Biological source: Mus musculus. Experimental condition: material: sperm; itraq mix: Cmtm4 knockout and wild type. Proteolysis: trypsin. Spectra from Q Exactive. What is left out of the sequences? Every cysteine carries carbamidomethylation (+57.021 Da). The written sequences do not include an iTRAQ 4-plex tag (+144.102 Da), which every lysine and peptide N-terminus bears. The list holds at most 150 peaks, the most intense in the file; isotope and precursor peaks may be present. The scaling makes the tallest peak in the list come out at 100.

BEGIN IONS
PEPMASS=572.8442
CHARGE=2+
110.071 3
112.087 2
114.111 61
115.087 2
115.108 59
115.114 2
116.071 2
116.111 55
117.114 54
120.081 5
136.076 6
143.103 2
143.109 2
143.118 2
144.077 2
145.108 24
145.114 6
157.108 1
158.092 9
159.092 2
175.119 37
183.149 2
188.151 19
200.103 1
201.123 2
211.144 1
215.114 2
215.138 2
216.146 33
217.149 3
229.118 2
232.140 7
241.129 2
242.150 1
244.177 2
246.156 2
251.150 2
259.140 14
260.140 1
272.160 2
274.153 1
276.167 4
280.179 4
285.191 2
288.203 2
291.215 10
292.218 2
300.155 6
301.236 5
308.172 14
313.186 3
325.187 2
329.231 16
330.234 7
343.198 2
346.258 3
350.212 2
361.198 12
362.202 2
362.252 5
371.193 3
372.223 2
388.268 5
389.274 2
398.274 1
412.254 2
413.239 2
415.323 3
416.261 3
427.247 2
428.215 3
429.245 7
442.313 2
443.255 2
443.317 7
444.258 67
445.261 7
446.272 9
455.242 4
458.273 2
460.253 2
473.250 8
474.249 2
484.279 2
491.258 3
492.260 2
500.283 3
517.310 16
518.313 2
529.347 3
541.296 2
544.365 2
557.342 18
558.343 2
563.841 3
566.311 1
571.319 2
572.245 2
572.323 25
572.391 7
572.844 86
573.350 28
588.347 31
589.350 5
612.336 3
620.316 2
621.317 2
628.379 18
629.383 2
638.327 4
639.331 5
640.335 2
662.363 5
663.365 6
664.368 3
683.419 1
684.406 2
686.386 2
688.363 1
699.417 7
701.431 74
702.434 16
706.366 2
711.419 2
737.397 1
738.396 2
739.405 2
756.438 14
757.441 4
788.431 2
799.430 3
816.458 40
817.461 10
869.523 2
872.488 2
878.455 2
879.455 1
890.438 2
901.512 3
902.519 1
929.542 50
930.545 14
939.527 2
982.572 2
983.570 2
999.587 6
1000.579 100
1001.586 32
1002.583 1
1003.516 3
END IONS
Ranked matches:
  ALDLAAGITR [0.99]
Modified residues: only the fixed ones
Elemental formula: C47[13C]3H89N14[15N]O15
Theoretical neutral mass: 1143.6734 Da
Precursor error: +0.4 ppm
Intensity explained: 70%
Cleavages seen: 9 of 9
Protein match: Receptor expression-enhancing protein 6 (Reep6, Q9JM62)
Protein positions: 162-171
Organism: Mus musculus
Marked peaks:
precursor 2+: 572.844
y7: 701.431
b3: 444.258
reporter: 114.111
reporter: 115.108
reporter: 116.111
reporter: 117.114
y9: 929.542
y8: 816.458
y1: 175.119
b1: 216.146
y6: 588.347
precursor 2+ isotope: 573.350
whole tag: 145.108
a1: 188.151
b4: 557.342
b5: 628.379
y5: 517.310
b2: 329.231
y7 isotope: 702.434
b7: 756.438
y9 isotope: 930.545
y2-NH3: 259.140
y8 isotope: 817.461
y4: 446.272
y1-NH3: 158.092
b6: 699.417
b2 isotope: 330.234
y4-NH3: 429.245
b3 isotope: 445.261
int DLA: 300.155
a2: 301.236
y6 isotope: 589.350
y2: 276.167
b7 isotope: 757.441
precursor-H2O 2+: 563.841
int LAAG: 313.186
a3: 416.261
y8-NH3: 799.430
y5-NH3: 500.283
b1 isotope: 217.149
int DLAA: 371.193
a4: 529.347
b4 isotope: 558.343
b5 isotope: 629.383
y5 isotope: 518.313
reporter: 115.114
imm(R-NH3): 112.087
b8: 869.523
int LD-CO: 201.123
int AGIT: 343.198
int LDLA: 413.239
int GIT: 272.160
int IT: 215.138
y3-NH3: 372.223
y7-NH3: 684.406
int LD: 229.118
int AGI: 242.150
y1-H2O: 157.108
int AAG: 200.103
y7-H2O: 683.419